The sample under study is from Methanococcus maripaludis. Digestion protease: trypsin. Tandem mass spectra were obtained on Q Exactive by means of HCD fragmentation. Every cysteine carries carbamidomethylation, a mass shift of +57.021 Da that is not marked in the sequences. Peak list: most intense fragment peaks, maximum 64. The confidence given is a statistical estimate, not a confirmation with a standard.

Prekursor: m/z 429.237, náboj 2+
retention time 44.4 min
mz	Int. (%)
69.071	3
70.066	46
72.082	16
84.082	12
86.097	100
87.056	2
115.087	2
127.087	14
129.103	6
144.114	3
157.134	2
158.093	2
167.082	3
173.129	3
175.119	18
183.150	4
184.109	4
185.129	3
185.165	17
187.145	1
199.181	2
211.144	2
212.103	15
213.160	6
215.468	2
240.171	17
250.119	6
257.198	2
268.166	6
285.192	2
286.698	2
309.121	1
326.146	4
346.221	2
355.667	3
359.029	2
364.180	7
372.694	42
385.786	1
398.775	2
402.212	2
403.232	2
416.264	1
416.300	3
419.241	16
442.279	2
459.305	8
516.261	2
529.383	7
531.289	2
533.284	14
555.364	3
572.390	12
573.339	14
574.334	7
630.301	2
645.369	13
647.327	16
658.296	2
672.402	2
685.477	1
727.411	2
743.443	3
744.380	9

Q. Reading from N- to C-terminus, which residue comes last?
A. Arginine, symbol R.

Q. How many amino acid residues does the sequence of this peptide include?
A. 7 residues.

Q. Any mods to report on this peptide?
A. No, none.

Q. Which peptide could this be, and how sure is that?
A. IPNNPFR - 99%

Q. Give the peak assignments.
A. 175.119 y1 | 419.241 y3 | 533.284 y4 | 647.327 y5 | 744.380 y6 | 372.694 y6^2+ | 211.144 b2 | 158.093 y1-NH3 | 402.212 y3-NH3 | 516.261 y4-NH3 | 630.301 y5-NH3 | 364.180 y6-NH3^2+ | 183.150 a2 | 184.109 int PN-CO | 212.103 int PN | 326.146 int PNN | 70.066 Imm-P | 86.097 Imm-L/I | 87.056 Imm-N